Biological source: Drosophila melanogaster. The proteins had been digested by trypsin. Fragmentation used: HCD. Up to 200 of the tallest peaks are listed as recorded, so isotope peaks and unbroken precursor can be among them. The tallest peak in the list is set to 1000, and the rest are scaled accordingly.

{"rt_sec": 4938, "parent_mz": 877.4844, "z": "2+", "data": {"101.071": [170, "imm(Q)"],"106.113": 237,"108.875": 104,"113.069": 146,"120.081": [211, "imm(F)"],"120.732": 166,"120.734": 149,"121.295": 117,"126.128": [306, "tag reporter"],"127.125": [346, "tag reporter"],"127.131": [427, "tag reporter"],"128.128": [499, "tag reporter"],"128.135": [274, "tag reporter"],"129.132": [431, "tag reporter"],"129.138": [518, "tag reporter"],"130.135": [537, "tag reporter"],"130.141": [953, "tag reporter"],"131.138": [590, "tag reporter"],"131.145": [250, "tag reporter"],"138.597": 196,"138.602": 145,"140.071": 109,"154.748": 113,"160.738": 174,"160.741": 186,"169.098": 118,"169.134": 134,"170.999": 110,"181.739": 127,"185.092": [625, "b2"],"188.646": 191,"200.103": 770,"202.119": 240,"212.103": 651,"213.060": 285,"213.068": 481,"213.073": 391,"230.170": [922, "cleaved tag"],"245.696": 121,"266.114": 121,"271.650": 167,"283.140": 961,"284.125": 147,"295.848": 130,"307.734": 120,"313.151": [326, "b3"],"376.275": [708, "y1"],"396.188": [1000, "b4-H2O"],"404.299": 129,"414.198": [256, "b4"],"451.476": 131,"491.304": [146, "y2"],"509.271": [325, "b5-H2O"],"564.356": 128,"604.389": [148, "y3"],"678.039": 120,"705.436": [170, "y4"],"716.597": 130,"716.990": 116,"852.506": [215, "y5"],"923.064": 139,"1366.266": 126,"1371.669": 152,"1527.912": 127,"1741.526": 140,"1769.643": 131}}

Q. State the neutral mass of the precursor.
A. A neutral mass of 1752.954 Da follows from (m/z − 1.00728) × 2.

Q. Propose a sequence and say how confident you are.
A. [Acetyl]-AAQTILFDFTLDK[TMT6plex]
Certainty: 0.99

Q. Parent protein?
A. Spermine synthase, isoform D (Sms, X2JGL7), residues 2 to 14.

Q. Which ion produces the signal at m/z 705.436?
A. What appears at m/z 705.436 is y4, namely the last 4 residues (TLDK), charge 1+.

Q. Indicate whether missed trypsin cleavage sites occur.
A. Zero missed sites.

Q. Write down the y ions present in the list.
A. y1, y2, y3, y4 and y5.